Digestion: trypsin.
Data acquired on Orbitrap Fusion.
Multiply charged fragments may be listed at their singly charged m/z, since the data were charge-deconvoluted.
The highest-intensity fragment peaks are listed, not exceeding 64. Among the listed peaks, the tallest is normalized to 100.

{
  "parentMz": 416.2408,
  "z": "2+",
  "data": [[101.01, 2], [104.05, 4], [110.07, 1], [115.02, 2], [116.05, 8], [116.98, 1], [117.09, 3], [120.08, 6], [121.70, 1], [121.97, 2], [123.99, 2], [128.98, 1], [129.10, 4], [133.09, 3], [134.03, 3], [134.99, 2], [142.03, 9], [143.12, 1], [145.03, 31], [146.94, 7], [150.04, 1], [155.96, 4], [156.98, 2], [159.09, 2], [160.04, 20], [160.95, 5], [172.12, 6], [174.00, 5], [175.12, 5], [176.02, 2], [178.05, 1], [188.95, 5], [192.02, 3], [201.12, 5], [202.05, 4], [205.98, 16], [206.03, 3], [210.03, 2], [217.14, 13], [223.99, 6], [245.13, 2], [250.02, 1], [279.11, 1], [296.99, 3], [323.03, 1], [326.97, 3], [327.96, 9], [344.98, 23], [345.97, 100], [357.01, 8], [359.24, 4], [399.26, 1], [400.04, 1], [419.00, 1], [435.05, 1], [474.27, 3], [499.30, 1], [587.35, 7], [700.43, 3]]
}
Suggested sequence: MLLDAIR
Chance of being right: 0.80
Other contenders: PFIDALR - 0.10
Precursor neutral mass: 830.467 Da
Assignments for the first candidate: imm(M) (104.05); y1 (175.12); a2 (217.14); b2 (245.13); y3 (359.24); y4 (474.27); y5 (587.35); y6 (700.43)